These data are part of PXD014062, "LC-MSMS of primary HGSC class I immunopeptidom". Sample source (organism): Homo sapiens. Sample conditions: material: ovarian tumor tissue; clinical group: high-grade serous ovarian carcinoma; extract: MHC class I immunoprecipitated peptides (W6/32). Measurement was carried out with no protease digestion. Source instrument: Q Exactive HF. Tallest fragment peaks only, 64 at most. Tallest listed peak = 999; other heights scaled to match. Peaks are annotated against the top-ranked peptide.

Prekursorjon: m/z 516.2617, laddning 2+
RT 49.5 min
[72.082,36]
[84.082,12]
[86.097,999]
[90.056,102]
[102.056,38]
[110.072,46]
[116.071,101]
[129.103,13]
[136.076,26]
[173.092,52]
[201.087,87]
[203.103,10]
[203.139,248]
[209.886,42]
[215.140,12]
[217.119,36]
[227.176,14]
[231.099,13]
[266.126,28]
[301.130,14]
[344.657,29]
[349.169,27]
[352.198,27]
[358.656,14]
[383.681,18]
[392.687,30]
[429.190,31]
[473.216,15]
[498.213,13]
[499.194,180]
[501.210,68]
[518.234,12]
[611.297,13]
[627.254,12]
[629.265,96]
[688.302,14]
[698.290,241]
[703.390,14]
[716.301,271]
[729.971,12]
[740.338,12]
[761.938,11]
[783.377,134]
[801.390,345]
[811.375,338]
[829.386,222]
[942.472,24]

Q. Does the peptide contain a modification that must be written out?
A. Modifications to report: none.

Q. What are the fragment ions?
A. 86.097 is imm(L/I); 90.056 is y1; 102.056 is imm(E); 110.072 is imm(H); 136.076 is imm(Y); 173.092 is a2; 201.087 is b2; 203.139 is y2; 227.176 is internal IL; 266.126 is internal HQ; 301.130 is internal YH; 358.656 is b6^2+; 429.190 is internal YHQ; 473.216 is a4; 501.210 is b4; 629.265 is b5; 688.302 is a6; 698.290 is b6-18; 716.301 is b6; 801.390 is a7; 811.375 is b7-18; 829.386 is b7; 942.472 is b8

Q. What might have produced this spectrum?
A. AEYHQSILA
Match confidence: very strong

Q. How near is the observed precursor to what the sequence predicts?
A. The m/z calculates to 516.2615, so the error is +0.5 ppm.

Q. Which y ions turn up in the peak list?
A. y1 and y2.

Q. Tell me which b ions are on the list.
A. b2, b4, b5, b6, b7 and b8.